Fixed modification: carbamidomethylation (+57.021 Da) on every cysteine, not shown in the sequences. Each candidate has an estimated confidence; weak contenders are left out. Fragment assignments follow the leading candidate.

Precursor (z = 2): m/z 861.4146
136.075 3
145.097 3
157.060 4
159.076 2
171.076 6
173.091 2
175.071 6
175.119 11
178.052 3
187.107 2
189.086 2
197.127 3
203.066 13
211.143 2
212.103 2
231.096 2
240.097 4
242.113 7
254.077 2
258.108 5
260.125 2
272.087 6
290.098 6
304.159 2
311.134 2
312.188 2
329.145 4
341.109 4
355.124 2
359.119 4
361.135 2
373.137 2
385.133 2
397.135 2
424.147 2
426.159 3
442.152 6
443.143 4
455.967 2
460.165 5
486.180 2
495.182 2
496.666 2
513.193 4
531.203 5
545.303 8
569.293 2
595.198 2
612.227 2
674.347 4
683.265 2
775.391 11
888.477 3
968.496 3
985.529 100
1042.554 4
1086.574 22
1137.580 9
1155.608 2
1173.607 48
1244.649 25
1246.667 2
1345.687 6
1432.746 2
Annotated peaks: {"y1": 175.119, "y2": 304.159, "y4": 545.303, "y5": 674.347, "y6": 775.391, "y7": 888.477, "y8": 985.529, "y9": 1086.574, "y10": 1173.607, "y11": 1244.649, "y12": 1345.687, "b2": 203.066, "b3": 290.098, "y8-NH3": 968.496, "y10-H2O": 1155.608, "b3-H2O": 272.087, "b4-H2O": 359.119, "b5-H2O": 460.165, "b6-H2O": 531.203, "a2": 175.071, "TA-CO internal": 145.097, "AS internal": 159.076, "ST-H2O internal": 171.076, "TA internal": 173.091, "ST internal": 189.086, "PI internal": 211.143, "TE internal": 231.096, "EQ-H2O internal": 240.097, "STA-H2O internal": 242.113, "EQ internal": 258.108, "STA internal": 260.125, "PITEQ internal": 569.293}
Best match: SDSSTASTPITEQIER
Estimated confidence: near certain
Mods: none
Error: +1.8 ppm
Share of listed intensity explained: 78%
From protein: Drebrin (Dbn1, Q07266)
Species: Rattus norvegicus
Precursor neutral mass: 1720.815 Da
Order not shown by the fragments: S1-D2, Q13-I14

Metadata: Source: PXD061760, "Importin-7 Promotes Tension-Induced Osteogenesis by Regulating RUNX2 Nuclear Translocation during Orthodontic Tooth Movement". Source species: Rattus norvegicus. Sample details: material: bone marrow mesenchymal stem cells (lysate); pull-down: anti-IPO7 antibody; extract: immunoprecipitate. Protease: trypsin. Run on Q Exactive. The peak lists were processed by MaxQuant, which moves fragments of known charge to their 1+ m/z.